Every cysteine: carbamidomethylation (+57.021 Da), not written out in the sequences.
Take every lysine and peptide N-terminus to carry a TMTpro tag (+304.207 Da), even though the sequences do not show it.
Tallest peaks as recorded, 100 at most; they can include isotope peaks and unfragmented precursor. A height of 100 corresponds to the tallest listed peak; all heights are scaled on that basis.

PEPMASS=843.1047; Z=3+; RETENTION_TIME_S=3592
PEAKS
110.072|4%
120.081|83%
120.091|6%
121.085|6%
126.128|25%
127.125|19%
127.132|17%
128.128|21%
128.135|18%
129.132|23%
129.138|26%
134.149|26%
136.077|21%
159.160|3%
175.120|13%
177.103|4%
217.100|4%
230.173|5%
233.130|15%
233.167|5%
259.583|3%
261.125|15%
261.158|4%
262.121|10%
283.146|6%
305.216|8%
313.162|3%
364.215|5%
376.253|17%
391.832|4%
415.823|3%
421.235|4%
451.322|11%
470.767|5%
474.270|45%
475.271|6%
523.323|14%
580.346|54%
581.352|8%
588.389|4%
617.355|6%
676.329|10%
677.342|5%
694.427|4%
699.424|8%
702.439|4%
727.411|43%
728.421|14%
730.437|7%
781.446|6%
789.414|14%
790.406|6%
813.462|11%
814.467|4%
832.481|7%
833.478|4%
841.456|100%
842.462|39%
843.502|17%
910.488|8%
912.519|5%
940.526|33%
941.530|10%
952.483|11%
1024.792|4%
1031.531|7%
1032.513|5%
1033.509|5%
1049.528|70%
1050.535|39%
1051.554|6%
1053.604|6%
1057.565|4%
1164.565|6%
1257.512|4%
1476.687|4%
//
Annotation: y1 +R = 175.12, y4 +GIE = 474.27, y6 +SD = 676.33, y7 +L = 789.41, y8 +Y = 952.48, y9 +P = 1049.53, y10 +D = 1164.57, b1 +A = 376.25, b2 +F = 523.32, b3 +G = 580.35, b4 +F = 727.41, b5 +N = 841.46, b6 +V = 940.53, b7 +L = 1053.60, y9-H2O = 1031.53, y9-NH3 = 1032.51, a5 = 813.46, internal PY-CO = 233.13, internal PY = 261.13, internal FN = 262.12, Imm-F = 120.08, Imm-Y = 136.08, whole tag = 305.22, tag reporter = 126.13, tag reporter = 127.13, tag reporter = 127.13, tag reporter = 128.13, tag reporter = 128.14, tag reporter = 129.13, tag reporter = 129.14, tag reporter = 134.15, Imm-F iso1 = 121.09, y4 iso1 = 475.27, b3 iso1 = 581.35, a5 iso1 = 814.47, b5 iso1 = 842.46, b6 iso1 = 941.53, y9-NH3 iso1 = 1033.51, y9 iso1 = 1050.54
Peptide: AFGFNVLFYDPYLSDGIER (confidence 0.99)
Chemical formula: C114[13C]7H172N24[15N]2O33 | Precursor error: +6.6 ppm | Share of listed intensity explained: 81% | Cleavages seen: 14 of 18 | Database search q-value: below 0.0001 | Protein match: C-terminal-binding protein 1 (Ctbp1, O88712) | Residues: 195-213 | Taxon: Mus musculus | Measured neutral mass: 2526.292 Da | Residues the ladder does not order: F8-Y9, S14-D15, G16-E18

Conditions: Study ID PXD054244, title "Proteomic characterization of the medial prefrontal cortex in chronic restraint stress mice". This sample is of Mus musculus origin. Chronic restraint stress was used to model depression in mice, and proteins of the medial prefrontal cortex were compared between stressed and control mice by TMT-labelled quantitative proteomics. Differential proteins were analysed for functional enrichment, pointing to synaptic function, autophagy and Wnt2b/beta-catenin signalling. Sample conditions: material: medial prefrontal cortex. The protease used was trypsin. The instrument was Orbitrap Fusion Lumos.